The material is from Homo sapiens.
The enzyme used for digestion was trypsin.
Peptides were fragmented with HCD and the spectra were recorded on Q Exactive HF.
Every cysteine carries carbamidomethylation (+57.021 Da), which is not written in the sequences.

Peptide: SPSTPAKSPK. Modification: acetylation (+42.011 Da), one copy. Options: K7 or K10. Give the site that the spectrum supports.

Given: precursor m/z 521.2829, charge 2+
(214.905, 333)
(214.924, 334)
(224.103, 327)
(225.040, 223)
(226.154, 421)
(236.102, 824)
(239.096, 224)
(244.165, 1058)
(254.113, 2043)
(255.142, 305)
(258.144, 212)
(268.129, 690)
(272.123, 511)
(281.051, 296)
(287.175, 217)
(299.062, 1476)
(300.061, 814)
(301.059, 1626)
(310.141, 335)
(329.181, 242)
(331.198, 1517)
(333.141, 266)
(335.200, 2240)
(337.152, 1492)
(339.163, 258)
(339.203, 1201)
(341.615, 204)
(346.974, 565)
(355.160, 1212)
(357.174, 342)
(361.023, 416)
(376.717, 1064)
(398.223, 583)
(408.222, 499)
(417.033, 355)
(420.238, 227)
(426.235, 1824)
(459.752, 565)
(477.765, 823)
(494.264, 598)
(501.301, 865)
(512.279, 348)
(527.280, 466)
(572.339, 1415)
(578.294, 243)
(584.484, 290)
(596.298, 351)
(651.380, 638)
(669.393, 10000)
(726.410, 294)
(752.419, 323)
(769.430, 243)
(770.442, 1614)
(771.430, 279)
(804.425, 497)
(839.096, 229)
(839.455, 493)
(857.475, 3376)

The modification is located at K7, i.e. SPSTPAK[+42.0106]SPK. Modification at K7 explains y2+ at 244.165 and y3+ at 331.198; modification at K10 does not.

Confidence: very high
Peak annotations: y2+ (244.165) | y3+ (331.198) | y4+ (501.301) | y5+ (572.339) | y6+ (669.393) | y6++ (335.200) | y7+ (770.442) | y8+ (857.475) | y9++ (477.765) | b3+ (272.123) | y2-H2O+ (226.154) | y6-H2O+ (651.380) | y7-H2O++ (376.717) | y8-H2O+ (839.455) | y8-H2O++ (420.238) | b3-H2O+ (254.113) | b4-H2O+ (355.160) | p-H2O++ (512.279) | internal-K[+42.0106]S (258.144) | internal-AK[+42.0106]S (329.181) | internal-PAK[+42.0106] (339.203) | internal-STPA (357.174) | internal-PAK[+42.0106]S (426.235)